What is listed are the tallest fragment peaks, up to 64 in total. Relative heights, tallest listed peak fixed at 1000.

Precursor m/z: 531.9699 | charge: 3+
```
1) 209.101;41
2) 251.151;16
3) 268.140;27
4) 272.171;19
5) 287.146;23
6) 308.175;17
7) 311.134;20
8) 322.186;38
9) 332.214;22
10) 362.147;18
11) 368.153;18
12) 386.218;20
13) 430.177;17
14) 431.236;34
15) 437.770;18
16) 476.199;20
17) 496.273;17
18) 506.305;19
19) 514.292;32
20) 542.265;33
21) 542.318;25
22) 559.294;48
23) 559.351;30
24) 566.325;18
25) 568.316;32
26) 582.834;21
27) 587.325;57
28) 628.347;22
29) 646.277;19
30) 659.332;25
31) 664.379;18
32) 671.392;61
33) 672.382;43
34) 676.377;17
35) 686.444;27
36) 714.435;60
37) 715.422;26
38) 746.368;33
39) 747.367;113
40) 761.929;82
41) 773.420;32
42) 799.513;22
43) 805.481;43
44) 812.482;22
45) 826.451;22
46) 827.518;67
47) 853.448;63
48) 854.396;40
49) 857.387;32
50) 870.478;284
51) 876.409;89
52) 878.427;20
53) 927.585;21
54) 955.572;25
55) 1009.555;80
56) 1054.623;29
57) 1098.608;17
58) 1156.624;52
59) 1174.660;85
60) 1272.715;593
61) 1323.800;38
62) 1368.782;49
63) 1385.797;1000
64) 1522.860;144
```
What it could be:
- AHIVFRPTLQQQR (confident)
Chemical formula: C71H116N24O18
Cleavages seen: 10 of 12
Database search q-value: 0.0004
Precursor neutral mass: 1592.888 Da
Residues whose order the peaks leave open: Q11-R13
Marked peaks: 209.101 b2 | 251.151 int. HI | 322.186 b3 | 431.236 y3 | 542.265 y4-17 | 559.294 y4 | 568.316 b5 | 587.325 y9^2+ | 628.347 y10-17^2+ | 672.382 y5 | 761.929 y12^2+ | 773.420 y6 | 853.448 y7-17 | 870.478 y7 | 1009.555 y8-17 | 1156.624 y9-17 | 1272.715 y10 | 1368.782 y11-17 | 1385.797 y11 | 1522.860 y12

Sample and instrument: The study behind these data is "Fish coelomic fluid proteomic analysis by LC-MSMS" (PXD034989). The study characterises the proteome of rainbow trout coelomic fluid and looks for proteins that explain why salmonid eggs stay viable after ovulation. Coelomic fluid from three salmonid species was compared with ovarian fluid from non-salmonid fishes. Rainbow trout coelomic fluid was also fractionated by gel filtration and anion exchange, and the fractions that preserved egg viability were analysed. The peptides come from proteins digested with trypsin. Data were collected on timsTOF Pro.